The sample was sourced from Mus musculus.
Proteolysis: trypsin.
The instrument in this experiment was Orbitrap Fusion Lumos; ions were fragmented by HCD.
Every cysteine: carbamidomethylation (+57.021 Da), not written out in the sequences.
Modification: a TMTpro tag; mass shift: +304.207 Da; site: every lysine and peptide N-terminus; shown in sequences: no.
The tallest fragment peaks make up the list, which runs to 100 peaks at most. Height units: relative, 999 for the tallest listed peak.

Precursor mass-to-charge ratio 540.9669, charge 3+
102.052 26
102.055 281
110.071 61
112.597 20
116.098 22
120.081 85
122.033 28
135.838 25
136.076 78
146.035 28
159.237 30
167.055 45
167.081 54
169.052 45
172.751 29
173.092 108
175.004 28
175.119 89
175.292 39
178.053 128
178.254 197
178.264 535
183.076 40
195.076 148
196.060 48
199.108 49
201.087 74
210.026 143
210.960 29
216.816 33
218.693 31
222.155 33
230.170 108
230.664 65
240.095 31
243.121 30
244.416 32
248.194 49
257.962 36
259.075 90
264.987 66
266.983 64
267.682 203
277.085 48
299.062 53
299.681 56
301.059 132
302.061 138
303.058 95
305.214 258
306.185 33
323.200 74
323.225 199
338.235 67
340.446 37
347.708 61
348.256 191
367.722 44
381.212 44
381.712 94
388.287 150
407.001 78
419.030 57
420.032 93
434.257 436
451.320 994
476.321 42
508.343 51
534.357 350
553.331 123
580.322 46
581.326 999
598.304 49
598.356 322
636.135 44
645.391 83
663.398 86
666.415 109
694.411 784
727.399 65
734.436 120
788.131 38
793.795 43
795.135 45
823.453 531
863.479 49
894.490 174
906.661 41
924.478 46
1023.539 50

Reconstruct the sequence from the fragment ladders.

Converting the precursor at m/z 540.9669 (3+) to neutral mass gives 1619.879 Da.

The y ions, taken from the C-terminus, build up from water plus a proton (19.018):
y1 451.320: +432.302 = K(+304.21)
y2 598.356: +147.036 = M(+15.99)
y3 727.399: +129.043 = E
Last y -> MH+ (whole peptide): 893.49 = a gap of unknown composition

The b ladder begins at 1.007 (a proton) and is read from the N-terminus:
b1 434.257: +433.250 = E with the terminal +304.21
b2 581.326: +147.069 = F
b3 694.411: +113.085 = L/I
b4 823.453: +129.042 = E
b5 894.490: +71.037 = A
b6 1023.539: +129.049 = E
From the final b ion to the full peptide (MH+, water subtracted): 579.34 = perhaps K(+304.21) + M(+15.99) (order unknown)

The match is the peptide EFIEAEM[Oxidation]K. Its calculated mass is 1619.873 Da. Telling L from I takes more than these masses.

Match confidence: 99%
Annotated peaks:
| m/z | ion |
|---|---|
| 581.326 | b(2) |
| 451.320 | y(1) |
| 694.411 | b(3) |
| 823.453 | b(4) |
| 434.257 | b(1) |
| 534.357 | y(2)-CH4SO |
| 598.356 | y(2) |
| 102.055 | imm. E |
| 305.214 | whole tag |
| 267.682 | y(2)-CH4SO++ |
| 894.490 | b(5) |
| 553.331 | a(2) |
| 734.436 | y(4)-CH4SO |
| 666.415 | a(3) |
| 173.092 | internal EA-CO |
| 259.075 | internal EM[Oxidation]-H2O |
| 663.398 | y(3)-CH4SO |
| 120.081 | imm. F |
| 201.087 | internal EA |
| 727.399 | y(3) |
| 299.681 | y(2)++ |
| 1023.539 | b(6) |
| 863.479 | y(5)-CH4SO |
| 277.085 | internal EM[Oxidation] |
| 183.076 | internal EA-H2O |